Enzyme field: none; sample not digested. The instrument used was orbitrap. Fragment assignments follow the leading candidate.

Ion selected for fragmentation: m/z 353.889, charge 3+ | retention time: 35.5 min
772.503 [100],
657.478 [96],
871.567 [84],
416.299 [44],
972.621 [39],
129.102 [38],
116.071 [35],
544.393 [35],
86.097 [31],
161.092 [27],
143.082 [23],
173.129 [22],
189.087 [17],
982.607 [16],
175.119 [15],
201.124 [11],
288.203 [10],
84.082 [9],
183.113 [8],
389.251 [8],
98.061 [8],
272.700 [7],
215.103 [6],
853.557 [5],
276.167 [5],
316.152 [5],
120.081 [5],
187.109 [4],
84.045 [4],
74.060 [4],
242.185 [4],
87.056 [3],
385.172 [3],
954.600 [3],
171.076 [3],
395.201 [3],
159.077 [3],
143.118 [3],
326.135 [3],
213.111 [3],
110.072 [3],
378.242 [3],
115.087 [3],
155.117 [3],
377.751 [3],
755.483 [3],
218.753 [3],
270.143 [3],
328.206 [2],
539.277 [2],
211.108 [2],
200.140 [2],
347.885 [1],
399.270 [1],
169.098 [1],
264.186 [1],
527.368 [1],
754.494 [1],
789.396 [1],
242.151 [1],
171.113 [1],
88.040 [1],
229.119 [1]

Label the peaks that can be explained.
y1 at 175.12; y2 at 288.20; y3 at 416.30; y4 at 544.39; y4++ at 272.70; y5 at 657.48; y6 at 772.50; y7 at 871.57; y8 at 972.62; b2 at 189.09; y3-NH3 at 399.27; y3-NH3++ at 200.14; y4-NH3 at 527.37; y4-NH3++ at 264.19; y6-H2O at 754.49; y6-NH3 at 755.48; y6-H2O++ at 377.75; y6-NH3++ at 378.24; y7-H2O at 853.56; b2-H2O at 171.08; b3-H2O at 270.14; b4-H2O at 385.17; a2 at 161.09; p-H2O+++ at 347.89; int(TV-CO) at 173.13; int(TV-H2O) at 183.11; int(VD-CO) at 187.11; int(TV) at 201.12; int(VD) at 215.10; int(DL) at 229.12; int(LK) at 242.19; int(TVD) at 316.15; Imm-T at 74.06; Imm-K-NH3 at 84.08; Imm-L/I at 86.10; Imm-D at 88.04

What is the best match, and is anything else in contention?
STVDLKKLR
Confidence: confident, 99%

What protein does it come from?
Mesencephalic astrocyte-derived neurotrophic factor (MANF, P55145), residues 128 to 136.

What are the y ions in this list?
y1, y2, y3, y4, y5, y6, y7 and y8.